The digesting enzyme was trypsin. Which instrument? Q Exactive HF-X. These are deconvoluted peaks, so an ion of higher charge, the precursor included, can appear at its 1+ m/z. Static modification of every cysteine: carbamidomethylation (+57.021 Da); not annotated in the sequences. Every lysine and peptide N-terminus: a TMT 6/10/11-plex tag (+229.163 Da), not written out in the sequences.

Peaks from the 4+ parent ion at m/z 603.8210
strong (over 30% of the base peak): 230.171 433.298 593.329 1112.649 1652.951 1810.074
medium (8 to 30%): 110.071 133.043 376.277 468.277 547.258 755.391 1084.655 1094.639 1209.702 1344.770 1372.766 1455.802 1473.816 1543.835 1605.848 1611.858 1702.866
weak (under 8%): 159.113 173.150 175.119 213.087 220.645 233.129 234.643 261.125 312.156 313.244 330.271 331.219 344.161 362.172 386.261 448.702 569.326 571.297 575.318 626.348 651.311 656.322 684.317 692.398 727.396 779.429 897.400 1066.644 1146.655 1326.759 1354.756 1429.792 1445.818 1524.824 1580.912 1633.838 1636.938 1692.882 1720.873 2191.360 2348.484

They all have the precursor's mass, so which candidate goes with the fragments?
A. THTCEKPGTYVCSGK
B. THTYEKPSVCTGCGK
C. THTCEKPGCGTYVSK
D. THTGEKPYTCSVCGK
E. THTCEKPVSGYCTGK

Final answer: D, THTGEKPYTCSVCGK. Count of matched b and y ions: 8 for A, 7 for B, 5 for C, 17 for D and 6 for E.

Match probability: 0.99
Ion assignments: 110.071 = imm(H), 133.043 = imm(C(cam)), 230.171 = whole tag, 233.129 = int PY-CO, 234.643 = b2^2+, 261.125 = int PY, 331.219 = b1, 344.161 = int PYT-H2O, 362.172 = int PYT, 376.277 = y1, 433.298 = y2, 468.277 = b2, 569.326 = b3, 575.318 = y3-H2O, 593.329 = y3, 626.348 = b4, 692.398 = y4, 727.396 = a5, 755.391 = b5, 779.429 = y5, 1084.655 = a6, 1094.639 = b6-H2O, 1112.649 = b6, 1209.702 = b7, 1344.770 = a8, 1354.756 = b8-H2O, 1372.766 = b8, 1445.818 = a9, 1455.802 = b9-H2O, 1473.816 = b9, 1605.848 = a10, 1633.838 = b10, 1692.882 = a11, 1702.866 = b11-H2O, 1720.873 = b11